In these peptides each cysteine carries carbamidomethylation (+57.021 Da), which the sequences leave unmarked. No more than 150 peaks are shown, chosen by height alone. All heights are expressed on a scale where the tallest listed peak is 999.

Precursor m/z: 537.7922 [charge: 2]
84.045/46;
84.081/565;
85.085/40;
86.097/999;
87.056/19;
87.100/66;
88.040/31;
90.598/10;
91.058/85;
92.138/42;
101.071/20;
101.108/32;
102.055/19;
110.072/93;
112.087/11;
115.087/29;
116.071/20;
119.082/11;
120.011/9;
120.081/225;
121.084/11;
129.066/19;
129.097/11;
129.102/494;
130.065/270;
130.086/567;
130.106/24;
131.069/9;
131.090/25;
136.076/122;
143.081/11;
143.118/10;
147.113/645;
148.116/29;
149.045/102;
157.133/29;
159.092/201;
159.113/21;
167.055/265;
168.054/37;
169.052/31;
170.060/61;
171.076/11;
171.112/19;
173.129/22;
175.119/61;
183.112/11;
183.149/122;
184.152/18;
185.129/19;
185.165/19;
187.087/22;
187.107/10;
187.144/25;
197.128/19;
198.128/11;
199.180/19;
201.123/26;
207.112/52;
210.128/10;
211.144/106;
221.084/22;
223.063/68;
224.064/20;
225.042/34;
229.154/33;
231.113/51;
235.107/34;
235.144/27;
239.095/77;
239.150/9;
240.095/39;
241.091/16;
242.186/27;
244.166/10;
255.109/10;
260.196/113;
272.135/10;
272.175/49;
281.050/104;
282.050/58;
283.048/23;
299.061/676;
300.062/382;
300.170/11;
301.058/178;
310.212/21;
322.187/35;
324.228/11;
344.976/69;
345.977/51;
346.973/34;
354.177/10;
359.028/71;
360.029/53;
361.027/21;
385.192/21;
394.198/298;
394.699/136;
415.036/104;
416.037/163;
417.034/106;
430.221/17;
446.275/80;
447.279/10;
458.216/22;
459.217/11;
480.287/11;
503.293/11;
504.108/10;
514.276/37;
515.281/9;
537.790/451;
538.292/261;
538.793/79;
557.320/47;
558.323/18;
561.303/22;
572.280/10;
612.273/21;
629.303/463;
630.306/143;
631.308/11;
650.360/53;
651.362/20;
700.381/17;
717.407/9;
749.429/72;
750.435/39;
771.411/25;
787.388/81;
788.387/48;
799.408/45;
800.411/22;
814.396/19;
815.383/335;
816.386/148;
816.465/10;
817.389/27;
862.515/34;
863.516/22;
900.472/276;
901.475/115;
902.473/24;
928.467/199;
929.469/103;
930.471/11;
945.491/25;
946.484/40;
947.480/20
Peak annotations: 84.045: a1, 84.081: imm K-NH3, 85.085: imm K-NH3 isotope, 86.097: imm L/I, 87.100: imm L/I isotope, 88.040: imm D, 101.071: imm Q, 101.108: imm K, 112.087: imm R-NH3, 120.081: imm F, 121.084: imm F isotope, 129.102: y1-H2O, 130.086: y1-NH3, 130.106: y1-H2O isotope, 131.090: y1-NH3 isotope, 147.113: y1, 148.116: y1 isotope, 159.092: imm W, 231.113: a2, 242.186: y2-H2O, 260.196: y2, 446.275: y3, 447.279: y3 isotope, 458.216: int. RDW, 459.217: int. RDW isotope, 514.276: b4, 515.281: b4 isotope, 537.790: precursor++, 538.292: precursor++ isotope, 538.793: precursor++ 2nd isotope, 561.303: y4, 612.273: b5-NH3, 629.303: b5, 630.306: b5 isotope, 631.308: b5 2nd isotope, 700.381: y5-NH3, 717.407: y5, 787.388: a6, 788.387: a6 isotope, 815.383: b6, 816.386: b6 isotope, 816.465: y6, 817.389: b6 2nd isotope, 900.472: a7, 901.475: a7 isotope, 902.473: a7 2nd isotope, 928.467: b7, 929.469: b7 isotope, 930.471: b7 2nd isotope
Best match: [Gln->pyro-Glu]-QFVRDWLK
Confidence: firm, 99%
Modifications: cyclisation to pyroglutamate on the N-terminus
Precursor mass error: +3.7 ppm
Share of listed intensity explained: 56%
Cleavages seen: 6 of 7
Organism: Roseburia intestinalis
Precursor neutral mass: 1073.570 Da

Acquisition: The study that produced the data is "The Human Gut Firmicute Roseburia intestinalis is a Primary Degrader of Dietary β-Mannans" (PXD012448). In terms of species, the sample is from Roseburia intestinalis L1-82. Protease used: trypsin. The spectra come from Q Exactive, and fragmentation was by HCD.